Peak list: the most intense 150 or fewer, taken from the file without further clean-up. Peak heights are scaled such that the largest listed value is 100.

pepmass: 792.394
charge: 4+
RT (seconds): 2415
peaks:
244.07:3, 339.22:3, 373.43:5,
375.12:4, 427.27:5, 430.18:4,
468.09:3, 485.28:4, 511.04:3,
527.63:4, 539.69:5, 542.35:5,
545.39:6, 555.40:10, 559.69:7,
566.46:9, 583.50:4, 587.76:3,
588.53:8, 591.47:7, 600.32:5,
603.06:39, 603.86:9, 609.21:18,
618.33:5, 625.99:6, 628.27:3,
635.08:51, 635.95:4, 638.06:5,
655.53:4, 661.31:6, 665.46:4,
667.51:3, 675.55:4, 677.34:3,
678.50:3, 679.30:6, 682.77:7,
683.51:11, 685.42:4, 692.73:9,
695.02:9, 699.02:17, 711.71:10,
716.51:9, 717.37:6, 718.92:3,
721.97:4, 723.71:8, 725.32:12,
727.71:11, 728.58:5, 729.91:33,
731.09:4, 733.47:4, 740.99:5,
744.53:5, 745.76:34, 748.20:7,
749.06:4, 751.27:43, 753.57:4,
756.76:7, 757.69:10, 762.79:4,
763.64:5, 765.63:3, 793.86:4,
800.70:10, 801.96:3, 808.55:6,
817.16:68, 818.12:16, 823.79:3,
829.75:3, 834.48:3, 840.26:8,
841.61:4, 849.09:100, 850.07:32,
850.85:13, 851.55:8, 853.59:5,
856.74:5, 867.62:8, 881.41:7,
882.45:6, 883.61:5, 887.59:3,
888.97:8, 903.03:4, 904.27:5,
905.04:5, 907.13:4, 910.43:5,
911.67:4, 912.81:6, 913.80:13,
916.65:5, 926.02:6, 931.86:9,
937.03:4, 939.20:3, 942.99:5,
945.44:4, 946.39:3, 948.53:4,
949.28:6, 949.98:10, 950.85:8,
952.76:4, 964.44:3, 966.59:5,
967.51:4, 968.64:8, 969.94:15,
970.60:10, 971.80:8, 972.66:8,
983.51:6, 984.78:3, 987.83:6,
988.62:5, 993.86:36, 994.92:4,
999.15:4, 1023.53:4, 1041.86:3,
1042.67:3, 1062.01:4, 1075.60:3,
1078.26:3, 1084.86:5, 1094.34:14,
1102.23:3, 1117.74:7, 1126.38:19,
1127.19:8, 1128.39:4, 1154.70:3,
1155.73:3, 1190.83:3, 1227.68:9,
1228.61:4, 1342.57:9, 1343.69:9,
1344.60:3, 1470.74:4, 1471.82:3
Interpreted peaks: 635.08 is y(11)^2+, 692.73 is y(12)^2+ +D, 800.70 is y(14)^2+ +SE, 849.09 is y(15)^2+ +P, 566.46 is y(15)^3+, 609.21 is y(16)^3+ +K, 1126.38 is y(20)^2+, 751.27 is y(20)^3+, 931.86 is y(25)^3+, 969.94 is y(26)^3+ +D, 375.12 is b(4), 618.33 is b(6) +QD, 1227.68 is b(12), 1342.57 is b(13) +D, 1470.74 is b(14) +K, 949.98 is b(18)^2+, 695.02 is b(20)^3+ +SP, 913.80 is b(26)^3+, 727.71 is b(21)^3+ or b(14)-NH3^2+, 888.97 is y(24)^3+ or b(25)-H2O^3+, 970.60 is y(17)^2+ or y(8)-NH3, 993.86 is b(19)^2+ or y(27)^3+, 1228.61 is b(12) M+1, 1343.69 is b(13) M+1, 1471.82 is b(14) M+1
Match: GMADQDGLKPTIDKPSEDSPPLEM[Oxidation]LGPRR
Confidence in the match: almost certain, 98%
Mods: oxidation on M24; Chemical formula: C133H220N38O47S2; Calculated monoisotopic mass: 3165.5434 Da; Matched intensity: 33%; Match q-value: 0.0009; Taxon: Homo sapiens; Order not fixed by the main ion series: G1-A3, Q5-D6, G7-K9, P10-I12, S16-E17, S19-P20, P21-G26, P27-R29

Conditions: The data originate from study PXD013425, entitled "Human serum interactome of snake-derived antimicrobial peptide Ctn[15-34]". Species of origin: Homo sapiens. Protease for the digest: trypsin. Instrument: LTQ Orbitrap Velos; fragmentation: CID. Fragment masses are of low resolution, good to about 0.5 m/z.